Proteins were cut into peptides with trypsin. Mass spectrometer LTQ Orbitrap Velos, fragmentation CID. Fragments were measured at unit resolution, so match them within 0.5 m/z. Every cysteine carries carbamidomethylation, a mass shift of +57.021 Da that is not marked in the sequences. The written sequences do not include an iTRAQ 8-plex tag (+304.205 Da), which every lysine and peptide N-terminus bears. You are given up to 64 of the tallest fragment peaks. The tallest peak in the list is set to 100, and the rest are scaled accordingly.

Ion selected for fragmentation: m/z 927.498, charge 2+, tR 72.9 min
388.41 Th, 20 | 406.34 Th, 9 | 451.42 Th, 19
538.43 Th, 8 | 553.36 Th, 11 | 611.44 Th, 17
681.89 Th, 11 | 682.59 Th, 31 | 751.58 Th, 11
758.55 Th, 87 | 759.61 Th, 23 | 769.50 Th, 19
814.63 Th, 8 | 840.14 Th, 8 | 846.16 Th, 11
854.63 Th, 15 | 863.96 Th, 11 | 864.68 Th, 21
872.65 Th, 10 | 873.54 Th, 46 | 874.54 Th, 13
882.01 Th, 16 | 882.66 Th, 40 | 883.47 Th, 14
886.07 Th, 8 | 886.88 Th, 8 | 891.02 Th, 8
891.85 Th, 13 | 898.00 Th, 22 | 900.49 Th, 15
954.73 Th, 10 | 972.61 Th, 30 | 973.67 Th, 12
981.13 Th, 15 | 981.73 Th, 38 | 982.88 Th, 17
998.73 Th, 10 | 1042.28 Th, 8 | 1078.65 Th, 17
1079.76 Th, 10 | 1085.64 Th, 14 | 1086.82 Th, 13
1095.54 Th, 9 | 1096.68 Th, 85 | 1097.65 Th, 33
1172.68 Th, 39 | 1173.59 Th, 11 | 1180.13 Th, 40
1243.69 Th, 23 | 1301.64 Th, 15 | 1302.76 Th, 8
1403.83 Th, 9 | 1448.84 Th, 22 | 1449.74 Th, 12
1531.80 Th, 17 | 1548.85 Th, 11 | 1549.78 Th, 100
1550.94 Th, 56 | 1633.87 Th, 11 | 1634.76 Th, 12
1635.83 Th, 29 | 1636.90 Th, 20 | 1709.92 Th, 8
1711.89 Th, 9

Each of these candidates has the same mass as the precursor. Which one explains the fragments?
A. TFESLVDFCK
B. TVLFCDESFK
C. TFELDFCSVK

Choice A (TFESLVDFCK). Matched b and y fragment ions: 18 for A, 5 for B and 8 for C.

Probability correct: 99%
Ion assignments:
mz,ion
451.42,y(1)
611.44,y(2)
758.55,y(3)
873.54,y(4)
972.61,y(5)
1085.64,y(6)
1172.68,y(7)
1301.64,y(8)
1448.84,y(9)
406.34,b(1)
553.36,b(2)
682.59,b(3)
769.50,b(4)
882.66,b(5)
981.73,b(6)
1096.68,b(7)
1243.69,b(8)
1403.83,b(9)
751.58,b(4)-H2O
1078.65,b(7)-H2O
854.63,a(5)
759.61,y(3) isotope
874.54,y(4) isotope
883.47,b(5) isotope
973.67,y(5) isotope
982.88,b(6) isotope
1079.76,b(7)-H2O isotope
1097.65,b(7) isotope
1173.59,y(7) isotope
1302.76,y(8) isotope
1449.74,y(9) isotope